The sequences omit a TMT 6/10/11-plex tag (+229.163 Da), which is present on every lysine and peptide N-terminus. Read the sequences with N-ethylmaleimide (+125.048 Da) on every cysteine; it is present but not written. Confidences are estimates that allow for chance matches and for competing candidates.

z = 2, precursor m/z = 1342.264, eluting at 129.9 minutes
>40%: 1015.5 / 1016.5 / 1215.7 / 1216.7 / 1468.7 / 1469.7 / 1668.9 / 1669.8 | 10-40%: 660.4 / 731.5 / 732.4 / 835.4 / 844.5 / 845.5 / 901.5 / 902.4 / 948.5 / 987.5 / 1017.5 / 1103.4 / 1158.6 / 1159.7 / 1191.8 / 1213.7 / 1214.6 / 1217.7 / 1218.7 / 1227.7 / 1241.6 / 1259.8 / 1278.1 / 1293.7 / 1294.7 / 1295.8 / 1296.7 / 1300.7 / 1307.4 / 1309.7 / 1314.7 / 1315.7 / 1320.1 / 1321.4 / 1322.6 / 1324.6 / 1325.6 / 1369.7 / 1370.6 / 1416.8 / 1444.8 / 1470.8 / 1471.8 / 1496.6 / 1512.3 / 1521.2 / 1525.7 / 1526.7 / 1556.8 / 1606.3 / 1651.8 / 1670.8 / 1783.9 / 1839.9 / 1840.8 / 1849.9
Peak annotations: 835.4: y5, 948.5: y6 +L, 1158.6: y8 +PL, 1215.7: y9 +G, 1314.7: y10 +V, 1668.9: y13 +PQE, 1839.9: y15 +GN, 660.4: b4, 731.5: b5 +A, 844.5: b6 +L, 901.5: b7 +G, 1015.5: b8 +N, 1369.7: b11 +PQE, 1468.7: b12 +V, 1525.7: b13 +G, 987.5: a8, 732.4: b5 13C, 902.4: b7 13C, 1016.5: b8 13C, 1216.7: y9 13C, 1315.7: y10 13C, 1370.6: b11 13C
Proposed sequence: MLGEALGNPQEVGPLLNTMIK
Confidence: 0.90
Modified residues: only the fixed ones | Formula: C113[13C]8H205N27[15N]2O34S2 | Calculated mass: 2682.4854 Da | Explained intensity: 48% | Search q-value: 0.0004 | From protein: Hypoxia-inducible factor 1-alpha inhibitor (Hif1an, Q8BLR9) | Measured neutral mass: 2682.513 Da

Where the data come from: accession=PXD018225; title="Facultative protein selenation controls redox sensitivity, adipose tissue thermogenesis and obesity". The sample is from Mus musculus. Tissue homogenized with TCEP and iodoacetamide or NEM alkylation, LysC/trypsin digestion, C18 SPE; nanoLC C18 180 min gradient, data-dependent MS/MS on Orbitrap (Fusion/Velos), some experiments with TMT SPS-MS3 quantitation. Proteins were cut into peptides with trypsin. The instrument in this experiment was LTQ Orbitrap Velos; ions were fragmented by CID. Fragment m/z values are accurate only to about 0.5.